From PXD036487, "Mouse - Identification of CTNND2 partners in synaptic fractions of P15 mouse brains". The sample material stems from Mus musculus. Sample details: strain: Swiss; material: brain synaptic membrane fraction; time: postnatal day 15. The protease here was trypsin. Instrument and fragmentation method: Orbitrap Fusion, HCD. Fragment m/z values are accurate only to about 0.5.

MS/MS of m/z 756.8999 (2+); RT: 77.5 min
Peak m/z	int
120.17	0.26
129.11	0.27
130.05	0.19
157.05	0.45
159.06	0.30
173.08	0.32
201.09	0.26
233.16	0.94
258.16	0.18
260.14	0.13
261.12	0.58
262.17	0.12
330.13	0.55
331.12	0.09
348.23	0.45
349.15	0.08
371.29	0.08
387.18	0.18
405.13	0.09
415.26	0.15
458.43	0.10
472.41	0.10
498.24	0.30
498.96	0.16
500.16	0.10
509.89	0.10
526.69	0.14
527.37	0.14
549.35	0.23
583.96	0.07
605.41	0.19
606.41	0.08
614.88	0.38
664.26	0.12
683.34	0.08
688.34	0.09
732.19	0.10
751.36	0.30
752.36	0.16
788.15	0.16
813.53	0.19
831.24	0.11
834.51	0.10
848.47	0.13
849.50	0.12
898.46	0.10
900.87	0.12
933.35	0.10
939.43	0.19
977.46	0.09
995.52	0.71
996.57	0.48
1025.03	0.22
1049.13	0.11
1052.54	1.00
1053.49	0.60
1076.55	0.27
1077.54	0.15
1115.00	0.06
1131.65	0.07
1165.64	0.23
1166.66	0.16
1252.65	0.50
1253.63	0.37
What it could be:
1. FLSLGPFSDTTTVK (almost certain)
Formula: C70H109N15O22; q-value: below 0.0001; Protein: Cadherin-7 (Cdh7, Q8BM92); Taxon: Mus musculus; Precursor neutral mass: 1511.785 Da
What each peak is:
  129.11 y1-H2O+
  233.16 a2+
  261.12 b2+
  348.23 b3+
  498.24 y9++
  526.69 y10++
  549.35 y5+
  664.26 y6+
  683.34 y13++
  751.36 y7+
  752.36 y7+ 13C
  849.50 b8+
  898.46 y8+
  977.46 y9-H2O+
  995.52 y9+
  996.57 y9+ 13C
  1052.54 y10+
  1053.49 y10+ 13C
  1165.64 y11+
  1252.65 y12+
  1253.63 y12+ 13C